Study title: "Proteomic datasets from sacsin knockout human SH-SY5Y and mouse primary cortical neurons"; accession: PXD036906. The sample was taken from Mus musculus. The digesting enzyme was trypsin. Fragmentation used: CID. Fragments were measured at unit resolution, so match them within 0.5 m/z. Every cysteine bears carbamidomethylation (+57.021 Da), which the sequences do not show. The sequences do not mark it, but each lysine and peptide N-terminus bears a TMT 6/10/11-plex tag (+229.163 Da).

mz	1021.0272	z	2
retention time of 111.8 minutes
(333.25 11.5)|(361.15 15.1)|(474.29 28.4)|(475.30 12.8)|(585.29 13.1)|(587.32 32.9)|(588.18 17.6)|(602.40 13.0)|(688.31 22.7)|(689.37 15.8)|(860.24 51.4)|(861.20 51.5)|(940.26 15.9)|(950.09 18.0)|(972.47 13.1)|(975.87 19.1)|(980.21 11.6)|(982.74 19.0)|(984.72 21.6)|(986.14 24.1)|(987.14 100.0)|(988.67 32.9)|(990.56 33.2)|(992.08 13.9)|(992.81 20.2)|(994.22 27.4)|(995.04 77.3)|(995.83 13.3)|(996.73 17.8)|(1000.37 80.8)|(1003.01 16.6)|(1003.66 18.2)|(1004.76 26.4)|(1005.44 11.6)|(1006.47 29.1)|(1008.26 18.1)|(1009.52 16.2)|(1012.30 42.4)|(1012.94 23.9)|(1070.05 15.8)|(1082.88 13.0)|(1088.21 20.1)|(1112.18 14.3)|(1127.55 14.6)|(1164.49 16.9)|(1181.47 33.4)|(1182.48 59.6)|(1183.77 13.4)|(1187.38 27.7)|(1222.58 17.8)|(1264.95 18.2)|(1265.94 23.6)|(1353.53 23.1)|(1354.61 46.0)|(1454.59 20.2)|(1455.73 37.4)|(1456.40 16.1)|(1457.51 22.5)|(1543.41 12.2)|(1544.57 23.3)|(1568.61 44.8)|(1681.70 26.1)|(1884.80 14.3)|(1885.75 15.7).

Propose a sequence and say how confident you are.
MILTGDCCYLSPLLR (prob. 99%)

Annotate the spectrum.
861.20 is y7, 860.24 is b6, 1012.30 is precursor-H2O^2, 1181.47 is y9, 587.32 is b3, 474.29 is b2, 1353.53 is y11, 688.31 is b4, 1454.59 is y12, 1164.49 is y9-NH3, 1456.40 is b10, 361.15 is b1, 585.29 is y5, 1543.41 is b11, 333.25 is a1

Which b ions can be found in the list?
b1, b2, b3, b4, b6, b10 and b11.

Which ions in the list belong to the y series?
y5, y7, y9, y11 and y12.